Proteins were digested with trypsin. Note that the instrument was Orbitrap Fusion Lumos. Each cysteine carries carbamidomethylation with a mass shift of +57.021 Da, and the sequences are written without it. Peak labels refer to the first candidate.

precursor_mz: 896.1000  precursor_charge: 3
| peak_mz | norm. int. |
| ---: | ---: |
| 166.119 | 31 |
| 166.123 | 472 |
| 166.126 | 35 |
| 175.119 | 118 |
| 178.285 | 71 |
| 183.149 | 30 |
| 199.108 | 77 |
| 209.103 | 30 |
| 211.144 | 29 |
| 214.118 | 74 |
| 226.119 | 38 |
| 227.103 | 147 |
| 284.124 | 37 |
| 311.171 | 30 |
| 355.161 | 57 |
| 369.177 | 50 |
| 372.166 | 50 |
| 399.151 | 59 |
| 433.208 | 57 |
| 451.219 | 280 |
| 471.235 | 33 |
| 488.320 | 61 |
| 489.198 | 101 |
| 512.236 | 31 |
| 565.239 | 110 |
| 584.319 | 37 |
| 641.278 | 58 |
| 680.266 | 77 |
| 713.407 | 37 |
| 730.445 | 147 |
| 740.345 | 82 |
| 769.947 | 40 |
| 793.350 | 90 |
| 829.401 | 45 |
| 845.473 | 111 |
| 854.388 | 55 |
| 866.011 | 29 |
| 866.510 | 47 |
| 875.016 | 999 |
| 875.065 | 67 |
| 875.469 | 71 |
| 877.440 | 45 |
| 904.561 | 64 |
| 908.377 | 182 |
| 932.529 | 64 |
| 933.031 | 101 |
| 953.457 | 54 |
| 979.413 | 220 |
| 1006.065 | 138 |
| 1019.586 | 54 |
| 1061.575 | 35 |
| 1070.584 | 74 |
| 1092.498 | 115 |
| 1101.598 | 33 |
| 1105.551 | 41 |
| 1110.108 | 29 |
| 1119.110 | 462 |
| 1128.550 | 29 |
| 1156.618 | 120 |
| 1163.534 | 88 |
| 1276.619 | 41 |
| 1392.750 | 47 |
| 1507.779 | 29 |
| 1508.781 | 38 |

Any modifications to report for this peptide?
No reportable modification.

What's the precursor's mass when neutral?
2685.278 Da. Working: subtract the proton mass 1.00728 from the m/z, then multiply by 3.

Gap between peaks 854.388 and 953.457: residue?
The match is valine (V): gap 99.069, residue mass 99.068.

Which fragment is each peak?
[(175.119, "y1"), (565.239, "y4"), (680.266, "y5"), (793.350, "y6"), (908.377, "y7"), (979.413, "y8"), (1092.498, "y9"), (1163.534, "y10"), (1276.619, "y11"), (214.118, "b2"), (311.171, "b3"), (854.388, "b8"), (953.457, "b9"), (284.124, "int PAD"), (399.151, "int PADD"), (512.236, "int PADDI"), (641.278, "int PADDIE")]

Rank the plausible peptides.
VNPADDIEVINTELALADLDTCER
Confidence: almost certain

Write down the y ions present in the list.
y1, y4, y5, y6, y7, y8, y9, y10 and y11.

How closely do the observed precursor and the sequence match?
Since the calculated m/z is 896.1007, the error works out to -0.8 ppm.

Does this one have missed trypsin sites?
None present.